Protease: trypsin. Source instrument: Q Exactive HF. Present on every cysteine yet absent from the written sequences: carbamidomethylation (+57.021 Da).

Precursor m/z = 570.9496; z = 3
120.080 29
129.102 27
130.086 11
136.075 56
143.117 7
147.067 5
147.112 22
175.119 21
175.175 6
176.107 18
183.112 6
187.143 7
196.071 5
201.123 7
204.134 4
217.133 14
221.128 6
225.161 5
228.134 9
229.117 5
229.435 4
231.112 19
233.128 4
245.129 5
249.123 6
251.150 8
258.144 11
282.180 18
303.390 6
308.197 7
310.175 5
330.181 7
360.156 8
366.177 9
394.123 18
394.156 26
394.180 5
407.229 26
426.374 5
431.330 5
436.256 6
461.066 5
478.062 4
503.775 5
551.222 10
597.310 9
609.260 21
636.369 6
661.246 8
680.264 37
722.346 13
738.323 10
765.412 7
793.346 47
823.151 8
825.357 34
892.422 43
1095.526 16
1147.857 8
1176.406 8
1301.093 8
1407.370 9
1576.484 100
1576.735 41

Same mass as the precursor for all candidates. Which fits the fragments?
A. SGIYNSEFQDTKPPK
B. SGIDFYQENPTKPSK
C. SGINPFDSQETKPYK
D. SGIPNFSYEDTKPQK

Answer: C
Matched b and y ion counts: 3 for A, 2 for B, 7 for C and 3 for D.

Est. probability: 98%
Peak annotations:
imm(Y): 136.075
imm(F): 120.080
y1-H2O: 129.102
y3: 407.229
y1: 147.112
y9: 1095.526
y1-NH3: 130.086
b3: 258.144
internal PFD: 360.156
y6: 765.412
y5: 636.369
y2: 310.175